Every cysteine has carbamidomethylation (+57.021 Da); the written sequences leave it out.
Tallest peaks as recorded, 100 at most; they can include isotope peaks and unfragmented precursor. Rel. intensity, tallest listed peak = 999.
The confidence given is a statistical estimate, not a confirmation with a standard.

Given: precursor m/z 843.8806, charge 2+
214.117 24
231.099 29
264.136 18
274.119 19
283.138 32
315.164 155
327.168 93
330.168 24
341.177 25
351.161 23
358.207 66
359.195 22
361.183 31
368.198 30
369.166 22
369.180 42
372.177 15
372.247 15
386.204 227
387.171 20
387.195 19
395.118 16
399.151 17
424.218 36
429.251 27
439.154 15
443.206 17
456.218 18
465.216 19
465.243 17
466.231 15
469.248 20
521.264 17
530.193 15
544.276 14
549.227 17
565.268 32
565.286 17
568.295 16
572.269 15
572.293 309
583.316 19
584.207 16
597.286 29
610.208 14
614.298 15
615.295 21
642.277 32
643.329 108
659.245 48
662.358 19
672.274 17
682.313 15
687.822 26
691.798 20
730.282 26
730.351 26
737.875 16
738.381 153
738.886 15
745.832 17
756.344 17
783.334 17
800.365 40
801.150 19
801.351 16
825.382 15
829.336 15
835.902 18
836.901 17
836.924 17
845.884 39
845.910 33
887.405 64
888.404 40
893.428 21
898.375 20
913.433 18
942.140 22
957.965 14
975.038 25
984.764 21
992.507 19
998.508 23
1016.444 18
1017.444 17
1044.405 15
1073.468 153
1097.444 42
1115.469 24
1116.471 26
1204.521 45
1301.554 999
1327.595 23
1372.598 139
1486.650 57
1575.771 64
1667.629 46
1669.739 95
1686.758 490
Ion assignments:
572.293	y5
643.329	y6 +A
887.405	y8 +DE
1016.444	y9 +E
1073.468	y10 +G
1204.521	y11 +M
1301.554	y12 +P
1372.598	y13 +A
1486.650	y14 +N
315.164	b3 +SLN
386.204	b4 +A
614.298	b6 +PM
800.365	b8 +GE
1115.469	b11 +DEA
642.277	y12-H2O^2
368.198	b4-H2O
369.180	b4-NH3
465.243	b5-H2O
466.231	b5-NH3
783.334	b8-NH3
898.375	b9-NH3
1097.444	b11-H2O
358.207	a4
1686.758	precursor
283.138	internal NAP
530.193	internal PMGED
888.404	y8 M+1
1017.444	y9 M+1
1116.471	b11 M+1
Putative IDs:
1. SLNAPMGEDEAPWGGR	confident
Explained intensity: 64%; Backbone bonds with an ion: 9 of 15; Protein match: Acyl-CoA dehydrogenase (CCNA_02128, A0A0H3CB66); Protein positions: 27-42; Measured neutral mass: 1685.747 Da

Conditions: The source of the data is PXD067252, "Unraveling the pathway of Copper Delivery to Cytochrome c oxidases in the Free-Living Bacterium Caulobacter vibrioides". Sample origin: Caulobacter vibrioides NA1000. Digestion: trypsin. Analysis was carried out on timsTOF Pro.